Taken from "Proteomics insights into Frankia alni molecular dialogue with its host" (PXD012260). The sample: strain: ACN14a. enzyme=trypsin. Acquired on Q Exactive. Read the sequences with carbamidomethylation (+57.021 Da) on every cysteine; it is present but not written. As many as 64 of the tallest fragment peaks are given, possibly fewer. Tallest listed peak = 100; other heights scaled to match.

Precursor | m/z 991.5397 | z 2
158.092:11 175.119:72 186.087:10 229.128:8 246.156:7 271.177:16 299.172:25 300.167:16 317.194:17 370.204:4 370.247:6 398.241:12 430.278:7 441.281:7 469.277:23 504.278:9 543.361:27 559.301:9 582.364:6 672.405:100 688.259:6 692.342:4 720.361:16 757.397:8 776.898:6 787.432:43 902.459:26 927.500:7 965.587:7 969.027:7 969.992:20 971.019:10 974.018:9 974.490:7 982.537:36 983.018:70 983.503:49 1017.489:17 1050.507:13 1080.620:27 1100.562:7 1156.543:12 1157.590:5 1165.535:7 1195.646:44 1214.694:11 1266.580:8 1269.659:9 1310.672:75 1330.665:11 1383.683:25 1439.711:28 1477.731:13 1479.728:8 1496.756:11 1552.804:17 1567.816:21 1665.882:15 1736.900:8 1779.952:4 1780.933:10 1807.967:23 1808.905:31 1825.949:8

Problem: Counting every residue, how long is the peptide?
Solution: 19 residues long.

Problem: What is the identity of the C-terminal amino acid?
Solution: It is arginine (R).

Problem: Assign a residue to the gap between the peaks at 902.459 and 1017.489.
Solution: Between the peaks lies a gap of 115.030, matching aspartate (D), for which the residue mass is 115.027.

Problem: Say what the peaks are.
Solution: 672.41 is y6 | 1310.67 is b13 | 175.12 is y1 | 983.02 is precursor-NH3^2 | 1195.65 is b12 | 787.43 is y7 | 982.54 is precursor-H2O^2 | 1439.71 is b14 | 1080.62 is b11 | 543.36 is y5 | 902.46 is y8 | 299.17 is b4 | 1383.68 is y12-NH3 | 1807.97 is b18 | 469.28 is b6 | 1567.82 is y14-NH3 | 1552.80 is b15 | 1017.49 is y9 | 317.19 is y3 | 300.17 is y3-NH3 | 271.18 is a4 | 720.36 is b14^2 | 1665.88 is b16 | 1156.54 is y10-NH3 | 398.24 is b5 | 158.09 is a3 | 1496.76 is y13-NH3 | 186.09 is b3 | 1269.66 is y11-NH3 | 757.40 is y13^2 | 1736.90 is b17 | 229.13 is y2-NH3 | 441.28 is a6 | 927.50 is y17^2 | 965.59 is b10 | 246.16 is y2 | 430.28 is y4 | 582.36 is b7 | 370.25 is a5 | 776.90 is b15^2 | 692.34 is y12-NH3^2 | 1779.95 is y16-NH3

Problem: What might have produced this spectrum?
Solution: AGGLVAINLRDDDELIAAR [firm, 99%]

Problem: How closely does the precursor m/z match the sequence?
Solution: Theoretical m/z = 991.5369, thus error = +2.8 ppm.

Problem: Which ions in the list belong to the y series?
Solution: y1, y2, y3, y4, y5, y6, y7, y8, y9, y13 and y17.

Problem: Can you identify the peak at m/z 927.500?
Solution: At m/z 927.500 the ion is y17^2, which denotes the last 17 residues (GLVAINLRDDDELIAAR), charge 2+.